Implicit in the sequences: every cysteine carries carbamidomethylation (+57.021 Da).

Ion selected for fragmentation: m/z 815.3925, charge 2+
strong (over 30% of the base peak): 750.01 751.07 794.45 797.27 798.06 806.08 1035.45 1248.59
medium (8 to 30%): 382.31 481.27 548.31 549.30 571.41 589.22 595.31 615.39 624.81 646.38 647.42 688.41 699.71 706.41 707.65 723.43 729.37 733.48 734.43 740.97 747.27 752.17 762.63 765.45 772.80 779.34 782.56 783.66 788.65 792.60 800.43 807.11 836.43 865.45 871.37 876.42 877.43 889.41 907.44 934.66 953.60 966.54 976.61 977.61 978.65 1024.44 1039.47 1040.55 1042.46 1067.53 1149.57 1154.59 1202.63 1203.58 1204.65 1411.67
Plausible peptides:
1. TTSWSTTAAQNVYSL [0.99]
PTMs: none
Molecular formula: C71H108N18O26
Theoretical neutral mass: 1628.7682 Da
Precursor error: +1.4 ppm
Matched intensity: 41%
Bonds covered: 10 of 14
Measured neutral mass: 1628.770 Da
Termini: one end was not made by the enzyme
Matched peaks: {"y7": 794.45, "parent-H2O^2": 806.08, "b12": 1248.59, "b10": 1035.45, "y6": 723.43, "b13": 1411.67, "b9": 907.44, "y9": 966.54, "y11": 1154.59, "y8": 865.45, "y5": 595.31, "y6-NH3": 706.41, "y3": 382.31, "b9-H2O": 889.41, "b8": 836.43, "b7-H2O": 747.27, "b6-H2O": 646.38, "y10": 1067.53, "b7": 765.45, "b11": 1149.57, "y4": 481.27}

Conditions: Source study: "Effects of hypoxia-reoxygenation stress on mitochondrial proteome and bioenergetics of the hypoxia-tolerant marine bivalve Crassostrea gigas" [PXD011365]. The sample was sourced from Magallana gigas. Experimental condition: material: gill mitochondria; extract: phosphoprotein-enriched mitochondrial proteins. Peptides were generated by digestion with trypsin. Precursor fragmentation: CID. Low-resolution MS/MS; allow 0.5 m/z on fragment masses.